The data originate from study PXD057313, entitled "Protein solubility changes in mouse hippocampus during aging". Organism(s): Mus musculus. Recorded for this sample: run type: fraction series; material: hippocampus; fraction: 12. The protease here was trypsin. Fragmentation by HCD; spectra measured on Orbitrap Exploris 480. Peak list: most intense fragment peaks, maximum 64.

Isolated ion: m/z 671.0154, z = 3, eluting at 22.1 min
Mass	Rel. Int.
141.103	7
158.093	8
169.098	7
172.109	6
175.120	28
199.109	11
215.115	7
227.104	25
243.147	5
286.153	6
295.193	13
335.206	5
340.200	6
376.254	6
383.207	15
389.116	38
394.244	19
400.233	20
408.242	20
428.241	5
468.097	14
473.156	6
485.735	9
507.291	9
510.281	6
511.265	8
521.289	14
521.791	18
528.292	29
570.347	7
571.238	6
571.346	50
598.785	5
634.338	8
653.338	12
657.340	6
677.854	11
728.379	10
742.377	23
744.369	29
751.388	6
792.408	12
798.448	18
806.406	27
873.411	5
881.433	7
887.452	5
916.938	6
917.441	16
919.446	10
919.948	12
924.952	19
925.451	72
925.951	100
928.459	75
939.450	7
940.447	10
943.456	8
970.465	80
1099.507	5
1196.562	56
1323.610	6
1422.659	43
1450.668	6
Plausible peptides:
1. (+304.21)-AGRPEPEPESEQPAGR (confident, 99%)
Molecular formula: C78[13C]7H136N24[15N]2O30
Theoretical neutral mass: 2010.0091 Da
Mass error: +7.6 ppm
Intensity explained: 51%
Bond coverage: 11 of 15
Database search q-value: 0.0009
Protein's organism: Mus musculus
Order taken from the database: G2-R3, P4-E5, P13-G15
Explained peaks: 141.103 int PA-CO, 158.093 y1-NH3, 169.098 int PA, 175.120 y1, 199.109 int PE-CO, 215.115 y2-NH3, 227.104 int PE, 286.153 y3-NH3, 295.193 b3^2, 335.206 b4-NH3^2, 376.254 b1, 383.207 y4-NH3, 400.233 y4, 408.242 b5^2, 485.735 y9^2, 511.265 y5-NH3, 521.289 b7^2, 521.791 b7^2 iso1, 528.292 y5, 571.238 int PESEQ, 598.785 y11^2, 634.338 b9^2, 657.340 y6, 677.854 b10^2, 742.377 b11^2, 744.369 y7, 798.448 b5-NH3, 806.406 b12^2, 873.411 y8, 970.465 y9, 1099.507 y10, 1196.562 y11, 1422.659 y13